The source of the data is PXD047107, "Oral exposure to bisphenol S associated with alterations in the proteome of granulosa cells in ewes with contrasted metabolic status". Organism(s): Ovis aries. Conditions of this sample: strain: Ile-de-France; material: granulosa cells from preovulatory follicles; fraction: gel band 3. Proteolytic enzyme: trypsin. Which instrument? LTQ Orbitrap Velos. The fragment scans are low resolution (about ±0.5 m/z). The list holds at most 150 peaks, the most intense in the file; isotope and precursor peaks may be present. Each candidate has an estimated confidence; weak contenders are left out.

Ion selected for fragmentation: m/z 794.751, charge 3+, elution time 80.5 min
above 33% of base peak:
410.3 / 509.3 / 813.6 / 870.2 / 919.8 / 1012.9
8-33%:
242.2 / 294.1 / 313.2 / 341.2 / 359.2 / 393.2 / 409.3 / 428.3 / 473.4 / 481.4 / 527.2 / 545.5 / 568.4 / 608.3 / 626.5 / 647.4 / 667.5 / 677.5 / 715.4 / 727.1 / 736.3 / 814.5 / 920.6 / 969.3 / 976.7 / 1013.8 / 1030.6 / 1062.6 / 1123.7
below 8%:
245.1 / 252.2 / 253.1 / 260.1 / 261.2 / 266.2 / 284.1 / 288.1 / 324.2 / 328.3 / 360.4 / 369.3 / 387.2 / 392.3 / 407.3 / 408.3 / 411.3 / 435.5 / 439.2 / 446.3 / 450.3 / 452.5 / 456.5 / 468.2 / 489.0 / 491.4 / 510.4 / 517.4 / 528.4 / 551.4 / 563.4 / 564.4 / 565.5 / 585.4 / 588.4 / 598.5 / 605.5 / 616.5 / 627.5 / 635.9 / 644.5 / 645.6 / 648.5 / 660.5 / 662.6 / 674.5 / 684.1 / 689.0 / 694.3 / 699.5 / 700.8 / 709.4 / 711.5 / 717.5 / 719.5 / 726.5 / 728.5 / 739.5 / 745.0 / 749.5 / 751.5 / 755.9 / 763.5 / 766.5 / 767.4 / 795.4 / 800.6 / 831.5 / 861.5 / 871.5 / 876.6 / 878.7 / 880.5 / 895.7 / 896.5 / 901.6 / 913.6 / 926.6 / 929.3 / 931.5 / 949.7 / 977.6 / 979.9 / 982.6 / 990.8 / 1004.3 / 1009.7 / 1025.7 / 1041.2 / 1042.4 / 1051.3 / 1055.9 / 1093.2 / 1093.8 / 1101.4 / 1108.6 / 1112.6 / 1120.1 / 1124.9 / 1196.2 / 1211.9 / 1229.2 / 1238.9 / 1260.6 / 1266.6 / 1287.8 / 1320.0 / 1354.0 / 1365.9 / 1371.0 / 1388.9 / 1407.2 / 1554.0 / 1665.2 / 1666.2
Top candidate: TGTVSVVC[Propionamide]LVNDFYPKDINVK
How sure: likely, 75%
Observed mass: 2381.231 Da
Labelled peaks:
y4: 473.4
y5: 588.4
y7: 813.6
y8: 976.7
y9: 1123.7
y10: 1238.9
y14++: 870.2
y15++: 919.8
y16++: 969.3
y17++: 1012.9
b5: 446.3
b6: 545.5
b7: 644.5
b9: 931.5
b10: 1030.6
y19-H2O+++: 736.3
b3-H2O: 242.2
b4-H2O: 341.2
b5-H2O: 428.3
b7-H2O: 626.5
b4 or y6++: 359.2
b7-H2O 13C: 627.5
b7 13C: 645.6
y7 13C: 814.5
y8 13C: 977.6
y9 13C: 1124.9